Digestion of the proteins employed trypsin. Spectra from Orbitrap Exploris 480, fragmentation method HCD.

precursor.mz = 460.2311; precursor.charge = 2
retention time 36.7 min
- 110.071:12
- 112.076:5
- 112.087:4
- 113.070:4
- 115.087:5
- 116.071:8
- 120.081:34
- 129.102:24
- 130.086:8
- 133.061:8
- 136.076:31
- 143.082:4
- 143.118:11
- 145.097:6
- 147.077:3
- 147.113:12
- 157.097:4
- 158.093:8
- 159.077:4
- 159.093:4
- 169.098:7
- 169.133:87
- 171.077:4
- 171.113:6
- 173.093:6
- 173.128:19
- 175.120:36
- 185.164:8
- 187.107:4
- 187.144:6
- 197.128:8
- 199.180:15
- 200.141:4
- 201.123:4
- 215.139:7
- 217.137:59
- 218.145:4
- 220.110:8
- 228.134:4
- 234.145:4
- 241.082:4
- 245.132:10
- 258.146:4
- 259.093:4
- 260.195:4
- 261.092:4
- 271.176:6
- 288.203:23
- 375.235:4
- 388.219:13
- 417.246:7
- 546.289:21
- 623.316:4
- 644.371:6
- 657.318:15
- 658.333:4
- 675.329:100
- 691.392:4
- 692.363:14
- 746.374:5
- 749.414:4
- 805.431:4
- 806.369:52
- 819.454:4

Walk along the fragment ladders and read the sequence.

For precursor m/z 460.2311 and charge 2+: neutral mass 918.448 Da.

y ions read from the C-terminal end; the starting point is water plus a proton (19.018):
y1 175.120: +156.102 = R
y2 288.203: +113.083 = L/I
y3 417.246: +129.043 = E
y4 546.289: +129.043 = E
y5 675.329: +129.040 = E
y6 806.369: +131.040 = M
From the final y ion to the whole peptide (MH+): 113.09 = L/I

So the match is LMEEELR, and its mass works out to 918.448 Da. The ladders do not distinguish L from I.

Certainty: almost certain
Peak labels: R-NH3 immonium = 112.087, y1-NH3+ = 158.093, y1+ = 175.120, a2+ = 217.137, EE-H2O internal = 241.082, b2+ = 245.132, EE internal = 259.093, ME internal = 261.092, y2-NH3+ = 271.176, y2+ = 288.203, y3+ = 417.246, y4+ = 546.289, y5-H2O+ = 657.318, y5+ = 675.329, y6+ = 806.369